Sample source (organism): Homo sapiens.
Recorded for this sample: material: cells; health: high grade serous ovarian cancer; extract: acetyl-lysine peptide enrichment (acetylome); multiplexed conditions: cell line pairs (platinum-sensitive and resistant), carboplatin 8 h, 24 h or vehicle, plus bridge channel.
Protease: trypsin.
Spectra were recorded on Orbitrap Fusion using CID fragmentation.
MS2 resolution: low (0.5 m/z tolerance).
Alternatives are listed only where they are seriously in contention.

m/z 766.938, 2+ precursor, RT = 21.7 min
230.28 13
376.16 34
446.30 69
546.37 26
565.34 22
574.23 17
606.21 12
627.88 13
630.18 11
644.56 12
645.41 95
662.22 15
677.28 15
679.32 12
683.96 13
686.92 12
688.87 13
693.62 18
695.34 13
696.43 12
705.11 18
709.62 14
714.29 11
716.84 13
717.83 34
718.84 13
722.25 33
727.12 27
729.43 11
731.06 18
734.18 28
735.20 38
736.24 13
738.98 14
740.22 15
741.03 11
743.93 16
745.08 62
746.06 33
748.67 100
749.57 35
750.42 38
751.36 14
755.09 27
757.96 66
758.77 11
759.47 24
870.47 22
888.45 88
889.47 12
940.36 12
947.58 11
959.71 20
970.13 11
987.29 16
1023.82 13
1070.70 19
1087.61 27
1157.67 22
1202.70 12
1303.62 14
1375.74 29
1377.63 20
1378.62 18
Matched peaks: y1 at 376.16 | y6 at 959.71 | y7 at 1087.61 | y8 at 1202.70 | b2 at 446.30 | b3 at 574.23 | b8 at 1157.67 | y7-NH3 at 1070.70 | y2 or a3 at 546.37 | y3 or b4 at 645.41 | b6-H2O or y5-H2O at 870.47 | y5 or b6 at 888.45 | parent-H2O(2+) at 757.96
Call: [+229.1629]-TDQAQDVK[+42.0106]K[+229.1629]
Chance of being right: 99%
Other possibilities: none found
Mods: a TMT 6/10/11-plex tag on the N-terminus, acetylation on K8 and a TMT 6/10/11-plex tag on K9 | Theoretical neutral mass: 1531.8612 Da | Share of listed intensity explained: 33% | Cleavages seen: 4 of 8 | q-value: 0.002 | Protein: Signal recognition particle 9 kDa protein (SRP9, P49458) | Measured neutral mass: 1531.861 Da | Residues the ladder does not order: A4-K8